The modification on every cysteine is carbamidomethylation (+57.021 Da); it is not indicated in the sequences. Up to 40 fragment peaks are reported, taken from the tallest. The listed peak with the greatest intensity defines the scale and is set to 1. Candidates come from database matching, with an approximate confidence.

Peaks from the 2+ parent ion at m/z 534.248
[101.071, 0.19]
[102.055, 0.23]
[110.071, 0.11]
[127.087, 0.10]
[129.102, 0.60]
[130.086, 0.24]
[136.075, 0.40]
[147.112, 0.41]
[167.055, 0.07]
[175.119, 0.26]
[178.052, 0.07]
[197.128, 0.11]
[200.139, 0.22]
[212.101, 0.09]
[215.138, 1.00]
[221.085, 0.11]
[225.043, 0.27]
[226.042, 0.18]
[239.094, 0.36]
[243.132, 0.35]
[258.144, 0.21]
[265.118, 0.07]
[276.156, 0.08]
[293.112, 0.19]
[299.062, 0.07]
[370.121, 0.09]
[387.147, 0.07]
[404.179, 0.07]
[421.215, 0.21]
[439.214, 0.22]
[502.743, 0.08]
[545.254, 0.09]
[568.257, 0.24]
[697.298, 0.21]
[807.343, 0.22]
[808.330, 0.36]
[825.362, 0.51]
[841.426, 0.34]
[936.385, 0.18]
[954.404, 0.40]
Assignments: y1 (147.112), y2 (276.156), y3 (439.214), y4 (568.257), y5 (697.298), y6 (825.362), y7 (954.404), b2 (243.132), y1-H2O (129.102), y1-NH3 (130.086), y2-H2O (258.144), y3-H2O (421.215), y6-H2O (807.343), y6-NH3 (808.330), y6-H2O 2+ (404.179), y7-H2O (936.385), a2 (215.138), int EY-CO (265.118), int EY (293.112), int EQE (387.147), Imm-Q (101.071), Imm-E (102.055), Imm-Y (136.075)
Matches:
* LEQEEYEK	99%
Elemental formula: C46H70N10O19
Calculated monoisotopic mass: 1066.4819 Da
Intensity explained: 72%
Cleavages seen: 7 of 7
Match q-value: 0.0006
Protein: Myosin-I heavy chain (myoI, Q9U1M8)
Organism: Dictyostelium discoideum
Neutral mass: 1066.481 Da
Order not fixed by the main ion series: none

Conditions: The study covers Dictyostelium discoideum and Salmonella enterica subsp. enterica serovar Typhimurium str. 14028S. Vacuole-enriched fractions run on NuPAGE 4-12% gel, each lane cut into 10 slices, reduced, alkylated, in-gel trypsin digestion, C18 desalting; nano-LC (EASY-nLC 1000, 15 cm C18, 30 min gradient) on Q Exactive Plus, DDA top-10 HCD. Conditions of this sample: fraction: gel slice 1. Protease: trypsin. Precursors were fragmented using HCD.